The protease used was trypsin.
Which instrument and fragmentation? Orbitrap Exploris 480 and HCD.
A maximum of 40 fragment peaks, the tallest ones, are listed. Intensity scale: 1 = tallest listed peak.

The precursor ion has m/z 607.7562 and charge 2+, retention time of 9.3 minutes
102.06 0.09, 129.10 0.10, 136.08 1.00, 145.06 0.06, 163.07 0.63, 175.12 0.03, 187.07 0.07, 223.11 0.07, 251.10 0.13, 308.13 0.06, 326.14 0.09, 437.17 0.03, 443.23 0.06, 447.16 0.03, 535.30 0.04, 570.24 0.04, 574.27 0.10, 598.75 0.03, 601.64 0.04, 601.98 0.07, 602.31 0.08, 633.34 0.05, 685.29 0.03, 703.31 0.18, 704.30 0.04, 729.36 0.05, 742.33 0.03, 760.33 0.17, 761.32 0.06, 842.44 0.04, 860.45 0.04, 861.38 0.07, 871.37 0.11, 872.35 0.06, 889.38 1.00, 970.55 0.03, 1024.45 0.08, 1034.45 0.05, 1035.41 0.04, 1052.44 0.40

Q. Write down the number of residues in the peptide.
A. Length: 11 residues.

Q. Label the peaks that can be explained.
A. y2 +SG (163.07) | y3 +Y (326.14) | b4 (443.23) | b5 +M (574.27) | b6 +E (703.31) | b7 +G (760.33) | b8 +E (889.38) | b9 +Y (1052.44) | b10(2+) +S (570.24) | y2-H2O (145.06) | y3-H2O (308.13) | y4-H2O (437.17) | b7-H2O (742.33) | b8-H2O (871.37) | b8-NH3 (872.35) | b9-NH3 (1035.41) | a8 (861.38) | a9 (1024.45) | precursor-H2O(2+) (598.75) | internal EG (187.07) | internal YS-CO (223.11) | internal YS (251.10) | internal EMEG (447.16) | immonium E (102.06) | immonium Y (136.08)

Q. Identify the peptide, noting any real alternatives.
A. {"KGQEMEGEYSG": 0.99}